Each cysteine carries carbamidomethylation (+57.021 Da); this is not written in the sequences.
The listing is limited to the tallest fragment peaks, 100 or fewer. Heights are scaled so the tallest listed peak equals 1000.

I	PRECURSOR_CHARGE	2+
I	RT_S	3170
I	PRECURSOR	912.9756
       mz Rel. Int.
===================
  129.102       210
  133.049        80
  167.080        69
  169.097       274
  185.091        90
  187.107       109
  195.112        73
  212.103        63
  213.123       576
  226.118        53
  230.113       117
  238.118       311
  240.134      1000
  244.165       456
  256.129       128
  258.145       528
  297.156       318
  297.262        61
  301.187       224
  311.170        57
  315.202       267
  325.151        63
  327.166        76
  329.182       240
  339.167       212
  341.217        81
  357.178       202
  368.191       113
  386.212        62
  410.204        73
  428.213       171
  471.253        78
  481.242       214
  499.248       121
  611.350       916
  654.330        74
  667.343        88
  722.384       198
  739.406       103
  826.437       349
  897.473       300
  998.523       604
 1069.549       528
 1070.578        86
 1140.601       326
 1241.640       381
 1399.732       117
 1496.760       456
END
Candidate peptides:
1. VSAAPSATAATASQPAQAPK (confidence 0.99)
Modifications: none
Calculated monoisotopic mass: 1823.9377 Da
Precursor error: -0.6 ppm
Bonds covered: 14 of 19
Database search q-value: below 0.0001
Protein: Ribosomal protein L19 (LOC100527501, C6T4I7)
Protein's organism: Glycine max
Measured neutral mass: 1823.937 Da
Residues whose order the peaks leave open: V1-S2, S6-A7, P15-Q17, P19-K20
Fragment matches: 129.102: y1-18, 167.080: int PS-18, 169.097: b2-18, 185.091: int PS, 187.107: b2, 212.103: int SAA-18, 226.118: int QP, 230.113: int SAA, 238.118: int APS-18, 240.134: b3-18, 244.165: y2, 256.129: int APS, 258.145: b3, 297.156: int QPA, 301.187: a4, 311.170: b4-18, 315.202: y3, 327.166: int SAAP, 329.182: b4, 357.178: int PSAT, 368.191: int PAQA, 428.213: int PSATA, 499.248: int PSATAA, 611.350: y6, 667.343: b8-18, 722.384: y7-17, 739.406: y7, 826.437: y8, 897.473: y9, 998.523: y10, 1069.549: y11, 1140.601: y12, 1241.640: y13, 1399.732: y15, 1496.760: y16

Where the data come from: The sample was obtained from Glycine max. The sample: material: leaf; setting: growth chamber, vermiculite; time: 28 days after planting. Digestion of the proteins employed trypsin. Spectrometer: Q Exactive HF.